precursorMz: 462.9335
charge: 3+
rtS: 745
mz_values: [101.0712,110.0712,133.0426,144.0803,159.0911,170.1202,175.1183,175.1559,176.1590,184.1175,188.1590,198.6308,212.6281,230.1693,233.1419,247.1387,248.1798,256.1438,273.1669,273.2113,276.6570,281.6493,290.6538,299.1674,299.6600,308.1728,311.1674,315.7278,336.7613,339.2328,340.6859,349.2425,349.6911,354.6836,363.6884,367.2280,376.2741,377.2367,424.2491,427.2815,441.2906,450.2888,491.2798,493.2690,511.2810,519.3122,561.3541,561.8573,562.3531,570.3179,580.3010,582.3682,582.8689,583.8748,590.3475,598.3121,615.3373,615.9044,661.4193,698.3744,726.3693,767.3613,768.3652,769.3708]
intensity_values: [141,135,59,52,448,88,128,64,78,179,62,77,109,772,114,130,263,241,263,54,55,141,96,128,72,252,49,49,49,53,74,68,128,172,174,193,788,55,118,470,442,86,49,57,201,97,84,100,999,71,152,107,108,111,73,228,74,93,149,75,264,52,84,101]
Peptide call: [TMT6plex]-HGSSQVWK[TMT6plex]
Probability correct: 0.99
Molecular formula: C57[13C]8H101N15[15N]2O16 | Bonds covered: 7 of 7 | Protein's organism: Homo sapiens | Neutral mass: 1385.779 Da
What each peak is: 376.2741 = y1; 562.3531 = y2; 661.4193 = y3; 367.2280 = b1; 184.1175 = b1^2; 424.2491 = b2; 212.6281 = b2^2; 511.2810 = b3; 256.1438 = b3^2; 598.3121 = b4; 299.6600 = b4^2; 726.3693 = b5; 363.6884 = b5^2; 273.1669 = y2-17^2; 493.2690 = b3-18; 247.1387 = b3-18^2; 580.3010 = b4-18; 290.6538 = b4-18^2; 354.6836 = b5-18^2; 339.2328 = a1; 570.3179 = a4; 698.3744 = a5; 101.0712 = imm. Q; 110.0712 = imm. H; 159.0911 = imm. W; 230.1693 = tag ion

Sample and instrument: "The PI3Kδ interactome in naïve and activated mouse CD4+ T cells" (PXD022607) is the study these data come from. The sample originates from Mus musculus. Experimental condition: material: CD4+ T cell blasts; extract: streptavidin affinity purification; mixed: p110δ-AviTag vs control pull-down, unstimulated vs TCR-stimulated. Enzyme used for proteolysis: trypsin. The mass spectrometer used was Q Exactive Plus, with HCD as the fragmentation method.